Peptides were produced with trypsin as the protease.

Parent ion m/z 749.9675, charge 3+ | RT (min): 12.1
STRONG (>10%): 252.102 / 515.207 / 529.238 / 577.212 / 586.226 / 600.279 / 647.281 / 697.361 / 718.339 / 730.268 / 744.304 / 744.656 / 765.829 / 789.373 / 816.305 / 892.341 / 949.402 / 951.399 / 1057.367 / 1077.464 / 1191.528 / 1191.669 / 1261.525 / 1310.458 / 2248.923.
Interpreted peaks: 647.281: y6 | 718.339: y7 +A | 789.373: y8 +A | 949.402: y9 +C(cam) | 1077.464: y10 +Q | 1191.528: y11 +N | 600.279: b6 | 586.226: b10++ | 730.268: b12++ +QC(cam) | 816.305: y14-NH3++ | 577.212: b10-H2O++ | 744.304: parent-NH3+++
Best candidate: GRSPSDC(cam)C(cam)HNQC(cam)AAGC(cam)TGPR
Assignment confidence: 90%
Modified residues: carbamidomethylation on C7, carbamidomethylation on C8, carbamidomethylation on C12 and carbamidomethylation on C16 | Molecular formula: C83H134N34O32S4 | Precursor error: +0.9 ppm | Backbone bonds with an ion: 7 of 19 | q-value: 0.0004 | Residues the ladder does not order: G1-D6, C7-H9, G15-R20